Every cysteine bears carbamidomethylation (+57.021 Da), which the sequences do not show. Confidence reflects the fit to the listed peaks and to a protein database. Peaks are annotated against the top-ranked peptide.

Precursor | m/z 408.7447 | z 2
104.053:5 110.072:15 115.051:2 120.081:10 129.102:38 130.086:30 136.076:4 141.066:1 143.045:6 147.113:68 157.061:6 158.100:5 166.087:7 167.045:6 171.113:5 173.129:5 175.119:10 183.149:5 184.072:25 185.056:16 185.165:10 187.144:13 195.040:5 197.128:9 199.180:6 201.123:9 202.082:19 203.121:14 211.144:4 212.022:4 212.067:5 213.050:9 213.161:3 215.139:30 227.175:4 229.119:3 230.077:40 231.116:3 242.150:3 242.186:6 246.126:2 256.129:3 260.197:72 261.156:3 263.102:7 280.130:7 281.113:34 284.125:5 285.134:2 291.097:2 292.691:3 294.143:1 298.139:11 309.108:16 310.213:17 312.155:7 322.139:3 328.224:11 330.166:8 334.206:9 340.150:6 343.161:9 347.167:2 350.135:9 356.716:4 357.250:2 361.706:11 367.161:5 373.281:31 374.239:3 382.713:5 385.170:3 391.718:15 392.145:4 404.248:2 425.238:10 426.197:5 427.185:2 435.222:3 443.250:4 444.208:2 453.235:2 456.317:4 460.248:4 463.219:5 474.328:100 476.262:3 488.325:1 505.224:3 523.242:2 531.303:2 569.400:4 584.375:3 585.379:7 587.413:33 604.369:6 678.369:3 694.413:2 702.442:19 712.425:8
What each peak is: [(147.113, "y1"), (260.197, "y2"), (373.281, "y3"), (474.328, "y4"), (587.413, "y5"), (702.442, "y6"), (230.077, "b2"), (343.161, "b3"), (444.208, "b4"), (129.102, "y1-H2O"), (130.086, "y1-NH3"), (242.186, "y2-H2O"), (456.317, "y4-H2O"), (569.400, "y5-H2O"), (212.067, "b2-H2O"), (213.050, "b2-NH3"), (426.197, "b4-H2O"), (427.185, "b4-NH3"), (202.082, "a2"), (187.144, "IT-CO internal"), (197.128, "IT-H2O internal"), (199.180, "LL-CO internal"), (201.123, "DI-CO internal"), (215.139, "IT internal"), (227.175, "LL internal"), (229.119, "DI internal"), (310.213, "ITL-H2O internal"), (312.155, "DIT-H2O internal"), (328.224, "ITL internal"), (330.166, "DIT internal"), (443.250, "DITL internal")]
Candidates, best first: {"NDITLLK": "50%", "NDLTLLK": "50%"}
Observed mass: 815.475 Da

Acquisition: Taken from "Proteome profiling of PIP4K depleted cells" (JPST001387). The origin of the sample is Homo sapiens. Recorded for this sample: strain: U2OS; material: cells. Enzymatic digestion was performed using trypsin. Recorded on Q Exactive.